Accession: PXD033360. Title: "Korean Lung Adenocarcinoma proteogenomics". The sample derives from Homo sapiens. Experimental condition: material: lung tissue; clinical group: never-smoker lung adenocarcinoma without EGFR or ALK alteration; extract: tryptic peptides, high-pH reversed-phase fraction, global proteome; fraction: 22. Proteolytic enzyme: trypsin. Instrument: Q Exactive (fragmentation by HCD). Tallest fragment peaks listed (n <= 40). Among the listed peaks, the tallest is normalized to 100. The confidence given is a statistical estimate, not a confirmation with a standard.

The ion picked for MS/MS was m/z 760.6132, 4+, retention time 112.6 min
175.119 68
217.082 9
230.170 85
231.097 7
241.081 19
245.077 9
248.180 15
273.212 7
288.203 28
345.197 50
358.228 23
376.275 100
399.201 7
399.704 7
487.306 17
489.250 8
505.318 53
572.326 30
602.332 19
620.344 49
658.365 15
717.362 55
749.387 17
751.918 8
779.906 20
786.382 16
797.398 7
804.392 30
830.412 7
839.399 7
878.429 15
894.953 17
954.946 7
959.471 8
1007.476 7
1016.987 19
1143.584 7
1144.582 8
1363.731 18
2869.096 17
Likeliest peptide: (+229.16)-N(+0.98)GSLDSPGK(+229.16)QDTEEDEEEDEK(+229.16)
Est. probability: 99%
Chemical formula: C116[13C]12H202N27[15N]3O54; Calculated monoisotopic mass: 3038.4296 Da; Error: -2.0 ppm; Intensity explained: 68%; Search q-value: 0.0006; Organism: Homo sapiens; Measured neutral mass: 3038.424 Da; Order taken from the database: G2-S3, P7-K9, Q10-D11, T12-E13
Labelled peaks: 217.08 is internal DT, 230.17 is whole tag, 231.10 is internal TE, 245.08 is internal ED, 345.20 is b1, 376.28 is y1, 487.31 is y2-H2O, 489.25 is b3, 505.32 is y2, 602.33 is b4, 620.34 is y3, 658.37 is b9++, 717.36 is b5, 749.39 is y4, 779.91 is b11++, 786.38 is b6-H2O, 804.39 is b6, 878.43 is y5, 894.95 is b13++, 959.47 is b14++, 1007.48 is y6, 1016.99 is b15++